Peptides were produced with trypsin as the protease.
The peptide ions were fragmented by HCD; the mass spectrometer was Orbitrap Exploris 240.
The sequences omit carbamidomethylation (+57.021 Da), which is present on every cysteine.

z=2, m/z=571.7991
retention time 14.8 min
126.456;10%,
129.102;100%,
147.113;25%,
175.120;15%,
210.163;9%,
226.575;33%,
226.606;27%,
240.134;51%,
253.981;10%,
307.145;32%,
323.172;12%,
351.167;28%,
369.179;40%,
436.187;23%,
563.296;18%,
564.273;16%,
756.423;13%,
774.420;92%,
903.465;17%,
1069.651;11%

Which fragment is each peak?
129.10	y1-18
147.11	y1
240.13	b2
307.15	y2
351.17	b3-18
369.18	b3
436.19	y3
564.27	y4
774.42	y6
903.47	y7

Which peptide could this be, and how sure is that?
[Gln->pyro-Glu]-QKEPLKECK, 0.99

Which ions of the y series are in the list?
y1, y2, y3, y4, y6 and y7.